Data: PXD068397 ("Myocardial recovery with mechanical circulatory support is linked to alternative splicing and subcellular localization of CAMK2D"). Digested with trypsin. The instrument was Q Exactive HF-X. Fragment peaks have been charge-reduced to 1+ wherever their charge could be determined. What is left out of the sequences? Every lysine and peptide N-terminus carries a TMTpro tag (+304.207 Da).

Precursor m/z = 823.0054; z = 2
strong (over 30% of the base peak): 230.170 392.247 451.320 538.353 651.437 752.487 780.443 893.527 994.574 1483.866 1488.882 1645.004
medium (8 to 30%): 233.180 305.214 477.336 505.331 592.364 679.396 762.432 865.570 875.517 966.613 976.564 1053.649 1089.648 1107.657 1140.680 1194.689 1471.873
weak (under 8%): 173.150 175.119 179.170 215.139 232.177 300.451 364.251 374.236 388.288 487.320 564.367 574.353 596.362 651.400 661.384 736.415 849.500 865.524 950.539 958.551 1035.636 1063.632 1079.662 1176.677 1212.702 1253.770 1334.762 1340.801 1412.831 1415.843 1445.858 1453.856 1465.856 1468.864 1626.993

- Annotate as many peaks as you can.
  215.139 [int. TL], 305.214 [cleaved tag], 364.251 [a1], 392.247 [b1], 451.320 [y1], 477.336 [a2], 487.320 [b2-H2O], 505.331 [b2], 538.353 [y2], 564.367 [a3], 574.353 [b3-H2O], 592.364 [b3], 651.400 [a4], 651.437 [y3], 661.384 [b4-H2O], 679.396 [b4], 752.487 [y4], 762.432 [b5-H2O], 780.443 [b5], 865.570 [y5], 875.517 [b6-H2O], 893.527 [b6], 966.613 [y6], 976.564 [b7-H2O], 994.574 [b7], 1035.636 [y7-H2O], 1053.649 [y7], 1079.662 [a8], 1089.648 [b8-H2O], 1107.657 [b8], 1140.680 [y8], 1176.677 [b9-H2O], 1194.689 [b9], 1253.770 [y9], 1645.004 [prec]

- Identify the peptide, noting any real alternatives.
  SLSSTLTLSK
P(correct): 99%